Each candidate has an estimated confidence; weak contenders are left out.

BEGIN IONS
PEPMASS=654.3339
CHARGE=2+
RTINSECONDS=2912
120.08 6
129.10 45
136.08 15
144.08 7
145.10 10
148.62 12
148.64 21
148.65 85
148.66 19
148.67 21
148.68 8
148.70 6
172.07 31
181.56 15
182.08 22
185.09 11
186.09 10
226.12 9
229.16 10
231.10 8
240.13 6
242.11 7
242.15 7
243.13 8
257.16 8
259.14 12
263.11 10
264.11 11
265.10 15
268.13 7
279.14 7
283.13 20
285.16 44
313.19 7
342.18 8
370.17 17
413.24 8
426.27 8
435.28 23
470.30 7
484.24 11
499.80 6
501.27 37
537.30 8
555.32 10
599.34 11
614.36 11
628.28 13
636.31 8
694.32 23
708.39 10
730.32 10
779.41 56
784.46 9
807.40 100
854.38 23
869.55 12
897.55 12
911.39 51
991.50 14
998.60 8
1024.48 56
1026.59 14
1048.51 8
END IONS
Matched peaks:
501.27: y5
614.36: y6
694.32: b6
807.40: b7
991.50: b9
1048.51: b10
242.15: y2-H2O
243.13: y2-NH3
484.24: y5-NH3
370.17: int PSGQ
136.08: Y immonium
First choice: RYESSALPSGQL - fairly confident, 90%
Elemental formula: C56H90N16O20
Mass error: +1.2 ppm
Share of listed intensity explained: 22%
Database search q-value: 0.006
Source protein: Heat shock protein 75 kDa, mitochondrial (TRAP1, Q12931)
Protein positions: 469-480
Taxon: Homo sapiens
Precursor neutral mass: 1306.653 Da
Order not fixed by the main ion series: R1-A6, P8-S9, Q11-L12

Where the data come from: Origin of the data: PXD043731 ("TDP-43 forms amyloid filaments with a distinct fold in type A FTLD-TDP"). Source organism: Homo sapiens. enzyme=chymotrypsin. Spectra were acquired by HCD fragmentation; the instrument was Orbitrap Eclipse.